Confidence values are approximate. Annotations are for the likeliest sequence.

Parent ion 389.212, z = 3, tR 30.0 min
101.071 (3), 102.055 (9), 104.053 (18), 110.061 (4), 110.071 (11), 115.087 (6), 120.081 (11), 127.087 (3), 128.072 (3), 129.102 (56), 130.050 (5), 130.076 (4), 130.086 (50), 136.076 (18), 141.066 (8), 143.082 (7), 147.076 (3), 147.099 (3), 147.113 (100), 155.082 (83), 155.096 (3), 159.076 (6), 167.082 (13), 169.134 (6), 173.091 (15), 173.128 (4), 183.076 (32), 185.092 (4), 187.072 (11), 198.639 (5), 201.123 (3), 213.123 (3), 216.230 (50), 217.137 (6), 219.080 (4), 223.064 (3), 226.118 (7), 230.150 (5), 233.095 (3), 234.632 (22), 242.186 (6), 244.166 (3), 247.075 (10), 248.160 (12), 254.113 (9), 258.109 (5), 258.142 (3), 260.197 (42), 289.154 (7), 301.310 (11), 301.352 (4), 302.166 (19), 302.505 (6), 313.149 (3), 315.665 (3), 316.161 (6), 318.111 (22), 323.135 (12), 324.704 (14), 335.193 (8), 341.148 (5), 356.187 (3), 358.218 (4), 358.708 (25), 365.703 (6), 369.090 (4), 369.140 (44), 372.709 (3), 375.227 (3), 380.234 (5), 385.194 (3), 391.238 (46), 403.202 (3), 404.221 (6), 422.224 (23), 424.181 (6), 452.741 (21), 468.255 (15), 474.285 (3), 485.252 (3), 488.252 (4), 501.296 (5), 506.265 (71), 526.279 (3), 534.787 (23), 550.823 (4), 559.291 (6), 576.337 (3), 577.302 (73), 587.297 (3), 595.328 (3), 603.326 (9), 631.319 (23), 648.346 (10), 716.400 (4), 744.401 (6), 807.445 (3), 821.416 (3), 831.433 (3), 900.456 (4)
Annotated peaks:
m/z 147.11: y1+ +K
m/z 248.16: y2+ +T
m/z 335.19: y3+ +S
m/z 422.22: y4+ +S
m/z 485.25: y8++
m/z 534.79: y9++ +V
m/z 468.26: b4+
m/z 234.63: b4++
m/z 631.32: b5+ +Y
m/z 316.16: b5++
m/z 744.40: b6+ +L
m/z 372.71: b6++
m/z 831.43: b7+ +S
m/z 129.10: y1-H2O+
m/z 130.09: y1-NH3+
m/z 230.15: y2-H2O+
m/z 526.28: y9-NH3++
m/z 226.12: b4-NH3++
m/z 900.46: b8-H2O+
m/z 169.13: a2+
m/z 603.33: a5+
m/z 136.08: imm. Y
Peptide: PVRDYLSSTK, 0.99
PTMs: none
Chemical formula: C51H84N14O17
Theoretical neutral mass: 1164.6139 Da
Explained intensity: 31%
Cleavages seen: 8 of 9
Protein's organism: Mus musculus
Precursor neutral mass: 1164.614 Da
Stretches of unproven order: R3-D4

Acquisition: Species: Mus musculus. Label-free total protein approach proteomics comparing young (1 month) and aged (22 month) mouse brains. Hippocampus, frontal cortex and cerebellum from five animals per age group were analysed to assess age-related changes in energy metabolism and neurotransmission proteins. Sample conditions: strain: C57BL/10J; extract: SDS lysate, MED FASP LysC and trypsin digest. The protein sample was treated with trypsin for digestion. Spectra were recorded on Q Exactive HF using HCD fragmentation.